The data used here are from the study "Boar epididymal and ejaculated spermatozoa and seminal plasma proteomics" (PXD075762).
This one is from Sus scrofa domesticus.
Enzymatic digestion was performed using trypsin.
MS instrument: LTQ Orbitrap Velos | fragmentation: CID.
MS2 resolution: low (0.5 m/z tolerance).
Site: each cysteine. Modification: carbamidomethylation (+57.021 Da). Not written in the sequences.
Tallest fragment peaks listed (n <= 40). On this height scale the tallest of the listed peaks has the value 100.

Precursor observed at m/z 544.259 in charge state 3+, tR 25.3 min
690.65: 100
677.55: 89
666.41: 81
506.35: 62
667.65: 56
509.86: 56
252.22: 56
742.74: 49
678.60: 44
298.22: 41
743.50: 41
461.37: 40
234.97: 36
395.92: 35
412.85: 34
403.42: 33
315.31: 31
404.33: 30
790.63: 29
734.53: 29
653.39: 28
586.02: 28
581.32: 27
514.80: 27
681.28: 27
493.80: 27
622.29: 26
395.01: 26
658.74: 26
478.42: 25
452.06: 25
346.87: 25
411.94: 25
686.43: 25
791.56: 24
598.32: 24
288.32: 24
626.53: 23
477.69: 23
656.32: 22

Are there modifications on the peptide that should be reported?
Nope.

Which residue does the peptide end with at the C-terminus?
Lysine (K).

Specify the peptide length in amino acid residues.
Length: 13 residues.

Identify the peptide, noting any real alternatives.
NHCEGKDLSEWKK
Conf.: 99%
Next best: none close

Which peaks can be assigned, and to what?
{"y11^2+": 690.65, "y5": 677.55, "b2": 252.22, "y5 13C": 678.60, "y3": 461.37, "y6^2+": 395.92, "y6": 790.63, "b10^2+": 586.02, "b5-NH3": 581.32, "b5": 598.32, "b8^2+": 477.69}